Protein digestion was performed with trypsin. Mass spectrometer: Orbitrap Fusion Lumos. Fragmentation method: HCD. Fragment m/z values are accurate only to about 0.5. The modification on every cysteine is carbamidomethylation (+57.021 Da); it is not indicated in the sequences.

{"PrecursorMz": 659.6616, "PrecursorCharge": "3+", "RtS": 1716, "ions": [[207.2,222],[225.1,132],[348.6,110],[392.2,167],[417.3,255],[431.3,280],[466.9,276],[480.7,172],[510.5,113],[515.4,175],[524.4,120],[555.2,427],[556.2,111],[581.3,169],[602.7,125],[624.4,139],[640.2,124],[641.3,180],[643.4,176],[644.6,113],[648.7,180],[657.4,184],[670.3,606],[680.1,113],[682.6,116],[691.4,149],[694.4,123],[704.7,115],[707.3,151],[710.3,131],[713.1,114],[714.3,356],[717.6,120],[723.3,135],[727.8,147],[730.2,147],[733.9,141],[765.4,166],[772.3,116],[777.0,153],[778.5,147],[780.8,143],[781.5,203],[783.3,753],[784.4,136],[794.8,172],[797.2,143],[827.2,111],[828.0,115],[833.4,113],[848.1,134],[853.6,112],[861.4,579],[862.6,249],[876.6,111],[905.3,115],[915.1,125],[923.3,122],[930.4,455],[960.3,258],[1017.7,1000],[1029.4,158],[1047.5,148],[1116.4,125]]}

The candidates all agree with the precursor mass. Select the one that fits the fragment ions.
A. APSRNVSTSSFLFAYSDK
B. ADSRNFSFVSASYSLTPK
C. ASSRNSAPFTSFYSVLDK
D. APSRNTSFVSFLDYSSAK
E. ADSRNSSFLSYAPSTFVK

Answer D: APSRNTSFVSFLDYSSAK.

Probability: 99%
Peak assignments: 392.2 y4, 555.2 y5, 670.3 y6, 783.3 y7, 930.4 y8, 714.3 b7, 431.3 b8^2+, 480.7 b9^2+, 1047.5 b10, 524.4 b10^2+, 765.4 y7-18, 1029.4 b10-18, 515.4 b10-18^2+, 828.0 b15-18^2+, 833.4 a8, 861.4 b8 or y15^2+, 556.2 y5 13C, 784.4 y7 13C